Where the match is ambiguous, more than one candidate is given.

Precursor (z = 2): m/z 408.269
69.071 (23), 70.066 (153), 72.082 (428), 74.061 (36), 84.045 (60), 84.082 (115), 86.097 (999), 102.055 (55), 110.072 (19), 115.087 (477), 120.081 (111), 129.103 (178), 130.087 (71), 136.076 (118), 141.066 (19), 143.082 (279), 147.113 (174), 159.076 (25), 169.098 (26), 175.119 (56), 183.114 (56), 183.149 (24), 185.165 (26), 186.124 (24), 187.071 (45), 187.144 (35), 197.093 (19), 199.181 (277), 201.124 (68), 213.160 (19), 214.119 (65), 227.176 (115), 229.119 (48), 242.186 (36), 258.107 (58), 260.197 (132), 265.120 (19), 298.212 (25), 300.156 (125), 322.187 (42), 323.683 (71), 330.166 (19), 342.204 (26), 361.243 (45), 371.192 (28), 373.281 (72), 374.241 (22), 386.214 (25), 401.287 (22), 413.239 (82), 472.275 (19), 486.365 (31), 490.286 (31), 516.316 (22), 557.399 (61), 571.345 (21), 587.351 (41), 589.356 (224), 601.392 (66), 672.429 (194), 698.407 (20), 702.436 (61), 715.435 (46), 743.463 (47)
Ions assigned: {"y1": 147.113, "y2": 260.197, "y3": 361.243, "y4": 490.286, "y5": 589.356, "y6": 702.436, "b2": 227.176, "y1-18": 129.103, "y1-17": 130.087, "y2-18": 242.186, "y4-18": 472.275, "y5-18": 571.345, "a2": 199.181, "LV-28 internal": 185.165, "VE-28 internal": 201.124, "LV internal": 213.160, "VE internal": 229.119, "VET internal": 330.166, "LVE internal": 342.204, "Imm-V": 72.082, "Imm-T": 74.061, "Imm-E-18": 84.045, "Imm-K-17": 84.082, "Imm-L/I": 86.097, "Imm-E": 102.055}
Call: LLVETLK
Reliability: 85%
Other possibilities: something unlisted, probability 15%
PTMs: none
Molecular formula: C38H70N8O11
Monoisotopic mass: 814.5164 Da
Matched intensity: 55%
Species: Saccharomyces cerevisiae
Observed mass: 814.523 Da

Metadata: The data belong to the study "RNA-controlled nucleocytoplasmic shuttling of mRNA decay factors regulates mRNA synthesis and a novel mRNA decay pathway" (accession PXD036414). Species sampled: Saccharomyces cerevisiae. FLAG-tagged Xrn1 interactome affinity purified from yeast, separated by SDS-PAGE, in-gel trypsin digestion, LC-MS/MS on Q Exactive. Sample conditions: treatment: anti-FLAG pull-down (bait Xrn1-FLAG); extract: SDS-PAGE in-gel tryptic digest. The sample was digested using trypsin. Instrument: Q Exactive, HCD.